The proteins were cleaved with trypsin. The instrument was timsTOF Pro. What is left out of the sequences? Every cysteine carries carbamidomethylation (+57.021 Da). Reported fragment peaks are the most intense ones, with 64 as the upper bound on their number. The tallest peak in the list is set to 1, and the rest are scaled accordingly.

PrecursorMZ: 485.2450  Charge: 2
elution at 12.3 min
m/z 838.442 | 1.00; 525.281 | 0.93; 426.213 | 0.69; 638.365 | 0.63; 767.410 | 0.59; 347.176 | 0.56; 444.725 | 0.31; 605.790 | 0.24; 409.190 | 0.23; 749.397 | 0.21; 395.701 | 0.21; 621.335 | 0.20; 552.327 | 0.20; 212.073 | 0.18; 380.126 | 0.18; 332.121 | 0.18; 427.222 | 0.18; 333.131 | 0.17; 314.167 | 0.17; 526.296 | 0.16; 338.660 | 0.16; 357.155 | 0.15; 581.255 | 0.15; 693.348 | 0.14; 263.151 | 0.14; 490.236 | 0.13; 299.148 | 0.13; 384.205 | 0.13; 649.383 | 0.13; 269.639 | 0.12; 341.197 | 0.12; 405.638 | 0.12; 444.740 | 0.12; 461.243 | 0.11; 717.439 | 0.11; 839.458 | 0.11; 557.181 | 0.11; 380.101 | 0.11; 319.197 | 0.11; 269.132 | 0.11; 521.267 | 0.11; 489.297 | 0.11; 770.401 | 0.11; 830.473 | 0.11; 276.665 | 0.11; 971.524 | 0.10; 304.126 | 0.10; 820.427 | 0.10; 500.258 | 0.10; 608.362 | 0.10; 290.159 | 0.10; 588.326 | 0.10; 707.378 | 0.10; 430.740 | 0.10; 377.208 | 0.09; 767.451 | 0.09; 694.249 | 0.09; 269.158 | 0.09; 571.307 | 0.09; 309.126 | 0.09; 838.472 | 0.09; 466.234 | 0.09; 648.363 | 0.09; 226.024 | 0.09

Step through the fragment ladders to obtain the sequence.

From precursor m/z 485.2450 and charge 2+, the neutral mass comes to 968.475 Da.

The y series is read from the C-terminus and starts from water plus a proton (19.018):
y 426.213: +407.195 = an open gap
y 525.281: +99.068 = V
y 638.365: +113.084 = L/I
y 767.410: +129.045 = E
y 838.442: +71.032 = A
Final y -> MH+: 131.04 = M

Sequence with mass gaps: MAELV{407.195}. L stands for leucine or isoleucine, which have the same mass.

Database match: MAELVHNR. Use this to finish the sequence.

The gap of 407.195 is HNR, calculated 407.203.
Calculated mass 968.486 Da; observed 968.475 Da.

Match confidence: firm
Identified fragments: y(7) 838.44, y(4) 525.28, y(3) 426.21, y(5) 638.37, y(6) 767.41, y(3)-NH3 409.19, y(6)-H2O 749.40, y(5)-NH3 621.34, b(3) 332.12, internal AEL 314.17, y(4)++ 263.15, y(6)++ 384.21, a(3) 304.13, y(7)-H2O 820.43